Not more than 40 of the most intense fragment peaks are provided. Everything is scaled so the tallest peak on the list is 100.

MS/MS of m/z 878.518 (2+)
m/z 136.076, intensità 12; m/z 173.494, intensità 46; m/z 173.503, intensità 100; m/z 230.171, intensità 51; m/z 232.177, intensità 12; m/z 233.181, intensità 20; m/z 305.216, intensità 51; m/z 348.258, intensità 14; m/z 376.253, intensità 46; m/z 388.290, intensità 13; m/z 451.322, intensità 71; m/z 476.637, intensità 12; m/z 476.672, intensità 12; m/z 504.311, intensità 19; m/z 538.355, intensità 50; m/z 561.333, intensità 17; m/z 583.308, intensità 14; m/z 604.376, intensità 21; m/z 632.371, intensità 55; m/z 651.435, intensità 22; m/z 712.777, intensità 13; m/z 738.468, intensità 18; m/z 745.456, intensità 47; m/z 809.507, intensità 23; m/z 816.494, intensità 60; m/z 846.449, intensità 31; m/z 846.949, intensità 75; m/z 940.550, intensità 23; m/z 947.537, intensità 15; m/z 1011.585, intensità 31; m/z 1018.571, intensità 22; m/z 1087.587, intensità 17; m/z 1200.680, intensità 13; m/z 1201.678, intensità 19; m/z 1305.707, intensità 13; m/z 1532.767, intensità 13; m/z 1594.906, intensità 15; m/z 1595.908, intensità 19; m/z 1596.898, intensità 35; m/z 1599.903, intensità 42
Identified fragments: y1+ (451.322); y2+ (538.355); y3+ (651.435); y4+ (738.468); y5+ (809.507); y6+ (940.550); y7+ (1011.585); b1+ (376.253); b2+ (504.311); b3+ (561.333); b4+ (632.371); b5+ (745.456); b6+ (816.494); b7+ (947.537); b8+ (1018.571); b9-H2O+ (1087.587); b10-H2O+ (1200.680); a1+ (348.258); a4+ (604.376); tag ion (305.216)
Best match: [TMTpro]-AQGAIAMASISK[TMTpro]
Match confidence: very high
PTMs: a TMTpro tag on the N-terminus and a TMTpro tag on K12
Calculated monoisotopic mass: 1755.0210 Da
Matched intensity: 53%
Cleavages seen: 11 of 11
Protein: Proteasome adapter and scaffold protein ECM29 (Ecpas, Q6PDI5)
Position in protein: 1540-1551
Organism: Mus musculus
Measured neutral mass: 1755.021 Da
Residues the ladder does not order: none

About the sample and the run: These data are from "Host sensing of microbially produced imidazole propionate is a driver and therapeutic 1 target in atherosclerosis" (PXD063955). Sample origin: Mus musculus. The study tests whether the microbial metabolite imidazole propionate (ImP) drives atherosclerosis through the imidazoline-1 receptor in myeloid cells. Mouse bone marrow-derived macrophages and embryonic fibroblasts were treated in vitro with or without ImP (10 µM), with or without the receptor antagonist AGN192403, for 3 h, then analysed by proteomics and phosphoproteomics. For digestion, trypsin was used. Spectra were recorded on Orbitrap Fusion using HCD fragmentation.